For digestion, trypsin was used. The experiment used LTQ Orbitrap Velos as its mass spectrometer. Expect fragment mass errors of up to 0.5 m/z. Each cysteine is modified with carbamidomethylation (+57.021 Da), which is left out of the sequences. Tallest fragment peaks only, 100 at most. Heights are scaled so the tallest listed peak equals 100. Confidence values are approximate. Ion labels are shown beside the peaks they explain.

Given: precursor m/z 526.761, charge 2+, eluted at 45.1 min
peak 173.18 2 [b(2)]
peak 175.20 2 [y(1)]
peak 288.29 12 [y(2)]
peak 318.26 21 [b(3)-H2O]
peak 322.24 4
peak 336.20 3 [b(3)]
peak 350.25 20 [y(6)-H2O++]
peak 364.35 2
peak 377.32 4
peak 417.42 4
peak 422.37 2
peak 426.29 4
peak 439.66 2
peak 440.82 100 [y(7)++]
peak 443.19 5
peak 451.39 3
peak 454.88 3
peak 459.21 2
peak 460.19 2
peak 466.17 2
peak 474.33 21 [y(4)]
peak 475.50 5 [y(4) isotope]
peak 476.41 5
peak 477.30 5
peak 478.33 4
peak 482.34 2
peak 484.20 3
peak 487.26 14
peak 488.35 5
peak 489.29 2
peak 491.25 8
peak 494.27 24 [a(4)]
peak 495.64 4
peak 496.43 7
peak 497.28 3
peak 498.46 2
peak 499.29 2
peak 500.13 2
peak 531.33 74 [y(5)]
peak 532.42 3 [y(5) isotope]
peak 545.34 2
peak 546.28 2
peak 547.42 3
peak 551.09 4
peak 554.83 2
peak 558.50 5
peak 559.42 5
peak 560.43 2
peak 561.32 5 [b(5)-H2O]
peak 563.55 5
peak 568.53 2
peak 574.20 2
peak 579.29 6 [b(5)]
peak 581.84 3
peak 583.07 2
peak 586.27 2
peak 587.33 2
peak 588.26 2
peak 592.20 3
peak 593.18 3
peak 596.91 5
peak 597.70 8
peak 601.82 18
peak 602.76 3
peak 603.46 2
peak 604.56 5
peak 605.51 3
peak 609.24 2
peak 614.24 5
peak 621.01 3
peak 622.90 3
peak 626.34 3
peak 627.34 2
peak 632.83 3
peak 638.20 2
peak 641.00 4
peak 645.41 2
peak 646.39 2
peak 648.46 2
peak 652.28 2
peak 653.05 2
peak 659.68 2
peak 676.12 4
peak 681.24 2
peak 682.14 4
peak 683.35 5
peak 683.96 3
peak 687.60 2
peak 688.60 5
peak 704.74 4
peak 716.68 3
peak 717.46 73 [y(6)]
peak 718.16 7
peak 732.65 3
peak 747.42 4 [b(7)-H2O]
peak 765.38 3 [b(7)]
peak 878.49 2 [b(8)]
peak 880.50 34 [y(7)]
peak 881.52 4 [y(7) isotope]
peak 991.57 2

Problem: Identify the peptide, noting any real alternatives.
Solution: ATYWGGEIR
How sure: 99%

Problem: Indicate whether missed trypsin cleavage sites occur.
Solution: Count: 0.